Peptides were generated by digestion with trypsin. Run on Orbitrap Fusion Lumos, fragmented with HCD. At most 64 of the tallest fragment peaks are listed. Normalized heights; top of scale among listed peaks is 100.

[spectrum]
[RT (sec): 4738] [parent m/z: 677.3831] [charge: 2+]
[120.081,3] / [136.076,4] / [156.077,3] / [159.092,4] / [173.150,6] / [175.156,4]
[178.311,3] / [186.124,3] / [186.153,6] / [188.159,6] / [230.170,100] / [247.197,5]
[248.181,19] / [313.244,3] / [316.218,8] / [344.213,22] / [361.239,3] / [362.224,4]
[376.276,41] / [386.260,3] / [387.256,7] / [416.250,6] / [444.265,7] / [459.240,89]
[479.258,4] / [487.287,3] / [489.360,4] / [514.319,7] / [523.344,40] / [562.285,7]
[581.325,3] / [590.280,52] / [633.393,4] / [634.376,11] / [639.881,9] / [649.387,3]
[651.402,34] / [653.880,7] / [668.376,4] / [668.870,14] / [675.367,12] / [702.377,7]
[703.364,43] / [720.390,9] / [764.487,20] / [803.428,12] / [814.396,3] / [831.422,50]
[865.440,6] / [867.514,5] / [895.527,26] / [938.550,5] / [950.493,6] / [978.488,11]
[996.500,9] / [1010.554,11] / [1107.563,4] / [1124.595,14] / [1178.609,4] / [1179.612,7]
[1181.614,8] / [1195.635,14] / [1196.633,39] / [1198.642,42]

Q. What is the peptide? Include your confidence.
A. [+229.1629]-NDMLQFK[+229.1629]
Probability: 99%

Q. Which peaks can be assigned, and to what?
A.
376.276,y1
523.344,y2
651.402,y3
764.487,y4
895.527,y5
1010.554,y6
344.213,b1
459.240,b2
590.280,b3
703.364,b4
831.422,b5
978.488,b6
633.393,y3-H2O
634.376,y3-NH3
814.396,b5-NH3
316.218,a1
562.285,a3
675.367,a4
803.428,a5
950.493,a6
668.376,precursor-H2O++
668.870,precursor-NH3++
120.081,F immonium
230.170,cleaved tag
Probably mixed in: [+229.1629]-WASQYLK[+229.1629]/2 at m/z 677.40, with b2 487.287, y2 489.360, b4 702.377, b5 865.440, y5 867.514, y6 938.550